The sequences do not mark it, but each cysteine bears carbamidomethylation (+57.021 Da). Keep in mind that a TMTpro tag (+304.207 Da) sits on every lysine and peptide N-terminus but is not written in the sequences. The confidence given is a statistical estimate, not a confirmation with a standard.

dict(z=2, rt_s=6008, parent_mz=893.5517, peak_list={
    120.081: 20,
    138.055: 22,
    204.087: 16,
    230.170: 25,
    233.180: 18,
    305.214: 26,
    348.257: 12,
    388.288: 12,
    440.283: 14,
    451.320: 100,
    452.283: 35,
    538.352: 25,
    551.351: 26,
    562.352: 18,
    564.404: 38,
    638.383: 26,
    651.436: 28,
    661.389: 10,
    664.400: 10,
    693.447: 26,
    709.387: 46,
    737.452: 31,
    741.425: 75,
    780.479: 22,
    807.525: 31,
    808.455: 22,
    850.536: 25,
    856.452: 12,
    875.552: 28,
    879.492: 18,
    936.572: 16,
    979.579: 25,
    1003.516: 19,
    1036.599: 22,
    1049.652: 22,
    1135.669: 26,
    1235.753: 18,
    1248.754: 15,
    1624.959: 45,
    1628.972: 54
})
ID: FVSVLEGVLSK
Confidence: almost certain, 99%
PTMs: only the fixed ones; Calculated monoisotopic mass: 1785.0897 Da; Explained intensity: 48%; Observed mass: 1785.089 Da; Order not fixed by the main ion series: none
Assigned peaks: 451.320 y(1); 538.352 y(2); 651.436 y(3); 807.525 y(5); 936.572 y(6); 1049.652 y(7); 1235.753 y(9); 452.283 b(1); 551.351 b(2); 638.383 b(3); 737.452 b(4); 850.536 b(5); 979.579 b(6); 1036.599 b(7); 1135.669 b(8); 1248.754 b(9); 120.081 imm. F; 305.214 tag ion

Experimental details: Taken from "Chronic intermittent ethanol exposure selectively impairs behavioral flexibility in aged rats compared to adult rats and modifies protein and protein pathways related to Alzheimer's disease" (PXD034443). The biological material was derived from Rattus norvegicus. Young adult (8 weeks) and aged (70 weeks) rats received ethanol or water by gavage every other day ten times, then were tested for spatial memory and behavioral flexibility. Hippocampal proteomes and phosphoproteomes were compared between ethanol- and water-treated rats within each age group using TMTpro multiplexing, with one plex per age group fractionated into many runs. Experimental condition: material: hippocampus; time: aged (70 weeks old at start); tmt mix: ethanol gavage and water gavage rats; fraction: 23. Protease used: trypsin. MS instrument: Q Exactive HF.